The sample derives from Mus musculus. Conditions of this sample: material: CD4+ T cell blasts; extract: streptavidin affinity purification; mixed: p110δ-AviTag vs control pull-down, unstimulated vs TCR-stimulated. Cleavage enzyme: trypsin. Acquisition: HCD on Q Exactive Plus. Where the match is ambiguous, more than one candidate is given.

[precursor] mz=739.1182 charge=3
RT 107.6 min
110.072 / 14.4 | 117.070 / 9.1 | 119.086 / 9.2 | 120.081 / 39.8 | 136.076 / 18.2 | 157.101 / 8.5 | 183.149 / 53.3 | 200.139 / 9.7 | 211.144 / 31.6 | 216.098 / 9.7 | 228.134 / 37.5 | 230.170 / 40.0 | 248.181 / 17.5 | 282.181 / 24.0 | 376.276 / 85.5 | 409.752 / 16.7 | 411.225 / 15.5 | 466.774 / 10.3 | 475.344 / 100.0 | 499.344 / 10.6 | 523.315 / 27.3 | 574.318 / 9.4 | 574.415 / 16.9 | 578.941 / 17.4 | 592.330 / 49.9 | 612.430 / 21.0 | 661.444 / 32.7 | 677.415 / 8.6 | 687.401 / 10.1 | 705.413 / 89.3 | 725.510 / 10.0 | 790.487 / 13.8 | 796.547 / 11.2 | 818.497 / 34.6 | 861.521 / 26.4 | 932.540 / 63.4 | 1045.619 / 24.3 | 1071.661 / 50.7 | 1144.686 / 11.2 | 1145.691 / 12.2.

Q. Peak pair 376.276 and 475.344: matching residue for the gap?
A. The step is 99.068; valine (V) has residue mass 99.068 and matches it.

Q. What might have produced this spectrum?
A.
- (tmt)-AFGSILNLVPLAESVVK(tmt): secure, 99%

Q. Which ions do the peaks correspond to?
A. {"120.081": "immonium F", "183.149": "int PL-CO", "200.139": "int LN-CO", "211.144": "int PL", "228.134": "int LN", "230.170": "cleaved tag", "282.181": "int PLA", "376.276": "y1", "411.225": "int PLAE", "475.344": "y2", "574.318": "b4-H2O", "574.415": "y3", "592.330": "b4", "661.444": "y4", "677.415": "a5", "687.401": "b5-H2O", "705.413": "b5", "790.487": "y5", "818.497": "b6", "861.521": "y6", "932.540": "b7", "1045.619": "b8", "1071.661": "y8", "1144.686": "b9", "1145.691": "b9 isotope"}

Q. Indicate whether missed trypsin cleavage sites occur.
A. The peptide contains none.

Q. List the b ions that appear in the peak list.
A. b4, b5, b6, b7, b8 and b9.